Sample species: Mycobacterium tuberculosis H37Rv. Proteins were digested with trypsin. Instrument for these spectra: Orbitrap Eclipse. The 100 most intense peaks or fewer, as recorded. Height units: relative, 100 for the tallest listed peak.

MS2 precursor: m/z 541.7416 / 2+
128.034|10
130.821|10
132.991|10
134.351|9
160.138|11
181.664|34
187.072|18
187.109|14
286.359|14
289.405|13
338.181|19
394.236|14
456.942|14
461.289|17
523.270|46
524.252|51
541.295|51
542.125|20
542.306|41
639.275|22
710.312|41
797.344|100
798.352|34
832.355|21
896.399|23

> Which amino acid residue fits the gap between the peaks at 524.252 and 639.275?
Between the peaks lies a gap of 115.023, matching aspartate (D), for which the residue mass is 115.027.

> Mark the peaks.
y2: 338.181
y4: 524.252
y5: 639.275
y6: 710.312
y7: 797.344
y8: 896.399
b2: 187.072
internal VS: 187.109
y7+i: 798.352

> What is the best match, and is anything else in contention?
ADVSADGEYR (very high)

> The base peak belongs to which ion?
m/z 797.344 is assigned as y7, that is, the last 7 residues (SADGEYR), charge 1+.

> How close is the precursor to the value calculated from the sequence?
Taking 541.7411 as the calculated m/z, the error equals +1.0 ppm.